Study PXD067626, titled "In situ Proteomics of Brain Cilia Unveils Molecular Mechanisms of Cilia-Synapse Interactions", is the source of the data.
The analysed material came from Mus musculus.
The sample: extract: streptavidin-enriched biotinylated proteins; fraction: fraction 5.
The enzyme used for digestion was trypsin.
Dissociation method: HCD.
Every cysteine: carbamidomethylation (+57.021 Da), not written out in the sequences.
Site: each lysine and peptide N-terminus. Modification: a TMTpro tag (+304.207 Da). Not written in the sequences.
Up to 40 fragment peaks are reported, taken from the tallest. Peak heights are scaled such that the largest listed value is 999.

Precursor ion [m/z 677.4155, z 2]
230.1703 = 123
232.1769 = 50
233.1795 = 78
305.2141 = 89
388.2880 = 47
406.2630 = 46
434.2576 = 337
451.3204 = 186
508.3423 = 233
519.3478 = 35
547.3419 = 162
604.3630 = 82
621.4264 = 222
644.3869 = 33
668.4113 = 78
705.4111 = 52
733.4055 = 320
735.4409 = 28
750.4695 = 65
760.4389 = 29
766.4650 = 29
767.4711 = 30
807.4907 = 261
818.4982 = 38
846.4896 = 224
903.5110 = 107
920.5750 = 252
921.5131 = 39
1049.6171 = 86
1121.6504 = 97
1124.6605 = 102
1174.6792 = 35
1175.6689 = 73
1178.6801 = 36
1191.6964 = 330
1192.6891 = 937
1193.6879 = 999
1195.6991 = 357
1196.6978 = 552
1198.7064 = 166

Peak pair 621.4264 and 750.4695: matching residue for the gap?
A difference of 129.0431 is observed; it matches glutamate (E), residue mass 129.0426.

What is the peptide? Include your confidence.
ELGELGK
Probability correct: 99%

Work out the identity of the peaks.
b1 at 434.2576, b4 at 733.4055, y5 at 807.4907, y6 at 920.5750, y2 at 508.3423, b5 at 846.4896, y3 at 621.4264, y1 at 451.3204, b2 at 547.3419, b6 at 903.5110, cleaved tag at 305.2141, b3 at 604.3630, p-H2O++ at 668.4113, y4 at 750.4695, a4 at 705.4111, a1 at 406.2630, a5 at 818.4982, a2 at 519.3478

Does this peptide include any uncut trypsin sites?
No site was missed.

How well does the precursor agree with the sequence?
The theoretical m/z is 677.4153, which gives an error of +0.3 ppm.

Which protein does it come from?
V-type proton ATPase 116 kDa subunit a 1 (Atp6v0a1, Q9Z1G4), residues 28 to 34.

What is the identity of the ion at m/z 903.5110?
For m/z 903.5110, the assignment is b6: the first 6 residues (ELGELG), charge 1+.